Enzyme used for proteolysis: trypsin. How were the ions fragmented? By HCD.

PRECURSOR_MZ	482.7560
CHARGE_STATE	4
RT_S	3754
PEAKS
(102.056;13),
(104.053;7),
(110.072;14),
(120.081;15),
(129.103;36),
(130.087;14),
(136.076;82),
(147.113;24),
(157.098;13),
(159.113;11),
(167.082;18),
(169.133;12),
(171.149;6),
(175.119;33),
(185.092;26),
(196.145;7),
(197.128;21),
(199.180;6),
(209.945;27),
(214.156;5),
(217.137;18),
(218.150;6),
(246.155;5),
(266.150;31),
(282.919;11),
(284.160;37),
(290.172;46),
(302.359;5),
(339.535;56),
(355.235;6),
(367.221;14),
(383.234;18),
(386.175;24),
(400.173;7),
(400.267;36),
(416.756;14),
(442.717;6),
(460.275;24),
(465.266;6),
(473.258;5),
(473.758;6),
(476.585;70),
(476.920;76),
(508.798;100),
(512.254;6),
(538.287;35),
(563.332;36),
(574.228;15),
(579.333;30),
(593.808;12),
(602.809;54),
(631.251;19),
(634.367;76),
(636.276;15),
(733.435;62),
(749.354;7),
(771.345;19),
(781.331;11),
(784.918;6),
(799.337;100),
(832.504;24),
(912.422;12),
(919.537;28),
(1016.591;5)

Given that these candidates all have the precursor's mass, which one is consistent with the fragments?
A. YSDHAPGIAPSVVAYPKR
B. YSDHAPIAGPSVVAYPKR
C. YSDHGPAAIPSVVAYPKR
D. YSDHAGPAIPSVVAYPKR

D, YSDHAGPAIPSVVAYPKR. The counts of b and y ions that match are 15 for A, 15 for B, 16 for C and 18 for D.

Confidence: near certain, 99%
Fragment annotation:
110.072  immonium H
136.076  immonium Y
157.098  internal PS-28
167.082  internal PS-18
175.119  y1
185.092  internal PS
266.150  internal PSV-18
284.160  internal PSV
339.535  y9(3+)
367.221  y6(2+)
400.173  b8(2+)
400.267  y3
416.756  y7(2+)
460.275  y8(2+)
508.798  y9(2+)
563.332  y4
574.228  b5
631.251  b6
634.367  y5
733.435  y6
771.345  a8
781.331  b8-18
799.337  b8
832.504  y7
912.422  b9
919.537  y8
1016.591  y9